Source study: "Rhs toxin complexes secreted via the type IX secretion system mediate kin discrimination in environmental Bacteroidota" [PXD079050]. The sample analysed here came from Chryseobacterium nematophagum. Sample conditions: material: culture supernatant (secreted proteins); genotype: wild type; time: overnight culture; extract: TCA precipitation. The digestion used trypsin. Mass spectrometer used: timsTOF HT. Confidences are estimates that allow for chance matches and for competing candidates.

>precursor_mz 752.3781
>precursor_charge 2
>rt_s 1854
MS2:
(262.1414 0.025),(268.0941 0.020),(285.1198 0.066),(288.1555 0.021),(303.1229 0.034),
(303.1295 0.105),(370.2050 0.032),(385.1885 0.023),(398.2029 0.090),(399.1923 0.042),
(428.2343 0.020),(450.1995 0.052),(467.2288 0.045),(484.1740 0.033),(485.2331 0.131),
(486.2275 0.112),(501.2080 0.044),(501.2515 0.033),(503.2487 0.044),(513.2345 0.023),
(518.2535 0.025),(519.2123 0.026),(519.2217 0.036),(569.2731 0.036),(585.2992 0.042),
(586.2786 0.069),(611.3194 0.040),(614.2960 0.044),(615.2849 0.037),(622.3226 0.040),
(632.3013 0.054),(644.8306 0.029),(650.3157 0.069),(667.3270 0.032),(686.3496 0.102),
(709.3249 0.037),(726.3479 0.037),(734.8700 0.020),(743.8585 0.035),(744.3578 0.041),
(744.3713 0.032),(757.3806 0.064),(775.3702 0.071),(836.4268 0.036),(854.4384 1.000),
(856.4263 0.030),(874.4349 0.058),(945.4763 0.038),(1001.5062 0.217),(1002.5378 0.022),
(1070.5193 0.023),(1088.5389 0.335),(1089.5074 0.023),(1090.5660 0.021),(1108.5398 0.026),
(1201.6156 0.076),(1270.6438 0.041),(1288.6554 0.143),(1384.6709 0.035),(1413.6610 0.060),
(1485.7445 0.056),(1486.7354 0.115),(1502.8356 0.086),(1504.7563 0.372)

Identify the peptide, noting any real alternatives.
TNSISFPATVSHDK (0.99)

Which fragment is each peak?
mz,ion
262.1414,y2
285.1198,b3-H2O
288.1555,internal SIS
303.1295,b3
398.2029,b4-H2O
399.1923,y3
485.2331,b5-H2O
486.2275,y4
501.2515,y9^2
503.2487,b5
585.2992,y5
622.3226,a6
632.3013,b6-H2O
644.8306,y12^2
650.3157,b6
686.3496,y6
743.8585,prec-NH3^2
744.3578,prec-NH3^2 13C
757.3806,y7
836.4268,y8-H2O
854.4384,y8
1001.5062,y9
1070.5193,y10-H2O
1088.5389,y10
1201.6156,y11
1270.6438,y12-H2O
1288.6554,y12
1384.6709,y13-H2O